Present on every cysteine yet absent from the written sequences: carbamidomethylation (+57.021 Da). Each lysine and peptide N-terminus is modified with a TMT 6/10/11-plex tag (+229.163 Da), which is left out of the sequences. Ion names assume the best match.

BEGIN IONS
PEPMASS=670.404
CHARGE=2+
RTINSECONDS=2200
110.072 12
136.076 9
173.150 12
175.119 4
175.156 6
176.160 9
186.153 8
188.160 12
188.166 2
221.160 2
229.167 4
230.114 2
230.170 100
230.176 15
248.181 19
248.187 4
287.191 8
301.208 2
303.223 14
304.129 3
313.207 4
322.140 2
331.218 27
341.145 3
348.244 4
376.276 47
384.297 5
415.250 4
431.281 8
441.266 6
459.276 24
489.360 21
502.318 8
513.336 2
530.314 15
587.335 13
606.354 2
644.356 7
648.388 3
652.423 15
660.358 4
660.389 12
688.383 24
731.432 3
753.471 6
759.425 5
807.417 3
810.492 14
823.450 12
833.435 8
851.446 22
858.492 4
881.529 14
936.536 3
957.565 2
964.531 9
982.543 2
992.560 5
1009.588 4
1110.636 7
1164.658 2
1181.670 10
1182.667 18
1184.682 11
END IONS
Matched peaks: 376.276 y1 +K; 489.360 y2 +I; 652.423 y3 +Y; 753.471 y4 +T; 810.492 y5 +G; 881.529 y6 +A; 441.266 y6++; 1009.588 y7 +Q; 331.218 b1 +T; 459.276 b2 +Q; 530.314 b3 +A; 587.335 b4 +G; 688.383 b5 +T; 851.446 b6 +Y; 964.531 b7 +I; 992.560 y7-NH3; 833.435 b6-H2O; 303.223 a1; 431.281 a2; 502.318 a3; 660.389 a5; 823.450 a6; 936.536 a7; 230.114 int(AGT); 304.129 int(GTY-H2O); 322.140 int(GTY); 136.076 imm Y; 230.170 tag ion
Leading candidate: TQAGTYIK
Conf.: 99%
Not ruled out: nothing close
Molecular formula: C55[13C]8H104N12[15N]2O17
Calculated mass: 1338.7913 Da
Share of listed intensity explained: 67%
From protein: tRNA pseudouridine synthase Pus10 (PUS10, Q3MIT2)
Protein positions: 480-487
Protein's organism: Homo sapiens
Order taken from the database: none

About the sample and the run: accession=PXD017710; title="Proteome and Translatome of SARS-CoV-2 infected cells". Source organism: Homo sapiens. Sample details: run type: fraction series; material: cells; fraction: 5. The proteins had been digested by trypsin. Recorded with HCD fragmentation (instrument: Q Exactive HF).